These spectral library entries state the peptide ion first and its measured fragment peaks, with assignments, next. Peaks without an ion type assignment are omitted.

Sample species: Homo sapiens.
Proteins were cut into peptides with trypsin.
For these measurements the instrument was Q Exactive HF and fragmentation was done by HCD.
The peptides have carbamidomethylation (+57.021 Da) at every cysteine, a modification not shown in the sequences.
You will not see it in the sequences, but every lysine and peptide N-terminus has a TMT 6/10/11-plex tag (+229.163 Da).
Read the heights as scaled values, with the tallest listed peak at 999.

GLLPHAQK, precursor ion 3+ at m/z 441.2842
809.484[30] y5 | 712.431[47] y4 | 610.412[41] b4 | 575.372[300] y3 | 513.360[999] b3
504.334[175] y2 | 487.308[73] y2-NH3 | 485.365[135] a3 | 400.276[599] b2 | 376.276[222] y1
374.240[43] b5++ | 372.281[188] a2 | 356.719[40] y4++ | 287.192[123] b1 | 235.119[90] PH internal
230.170[313] tag ion | 209.103[29] HA internal | 207.124[72] PH-CO internal | 110.072[563] immonium H
Estimated confidence: 0.99